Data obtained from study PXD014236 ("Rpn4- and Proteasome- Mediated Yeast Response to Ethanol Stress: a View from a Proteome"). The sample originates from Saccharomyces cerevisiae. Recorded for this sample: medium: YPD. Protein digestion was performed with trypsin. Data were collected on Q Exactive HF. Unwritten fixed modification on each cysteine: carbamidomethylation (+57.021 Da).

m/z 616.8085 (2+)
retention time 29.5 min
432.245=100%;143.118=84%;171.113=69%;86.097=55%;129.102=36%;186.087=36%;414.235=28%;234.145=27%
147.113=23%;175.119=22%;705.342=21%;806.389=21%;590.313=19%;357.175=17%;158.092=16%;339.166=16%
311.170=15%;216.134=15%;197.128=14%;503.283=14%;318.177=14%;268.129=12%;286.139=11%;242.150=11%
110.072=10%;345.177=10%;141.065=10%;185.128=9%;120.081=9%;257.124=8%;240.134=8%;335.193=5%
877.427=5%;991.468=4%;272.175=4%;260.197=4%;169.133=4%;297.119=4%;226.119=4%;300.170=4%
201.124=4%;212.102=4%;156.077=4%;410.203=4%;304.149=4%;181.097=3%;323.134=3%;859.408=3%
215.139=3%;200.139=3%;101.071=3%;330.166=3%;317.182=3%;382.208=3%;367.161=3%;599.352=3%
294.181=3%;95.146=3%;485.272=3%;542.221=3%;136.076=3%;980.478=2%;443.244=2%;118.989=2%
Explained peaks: 147.113 y1; 234.145 y2; 335.193 y3; 432.245 y4; 503.283 y5; 590.313 y6; 705.342 y7; 806.389 y8; 877.427 y9; 991.468 y10; 171.113 b2; 242.150 b3; 129.102 y1-18; 216.134 y2-18; 317.182 y3-18; 414.235 y4-18; 485.272 y5-18; 859.408 y9-18; 339.166 b4-17; 410.203 b5-17; 143.118 a2; 158.092 int. AN-28; 185.128 int. LA; 186.087 int. AN; 257.124 int. ANA; 268.129 int. PTS-18; 286.139 int. PTS; 357.175 int. SAPT; 86.097 Imm-L/I
Proposed peptide: GLANATDSAPTSK
How sure: confident, 99%
Modifications: none; Calculated monoisotopic mass: 1231.6044 Da; Protein match: ATP-dependent 6-phosphofructokinase subunit alpha (PFK1, P16861); Location: 159-171; Neutral mass: 1231.602 Da; Order taken from the database: G1-L2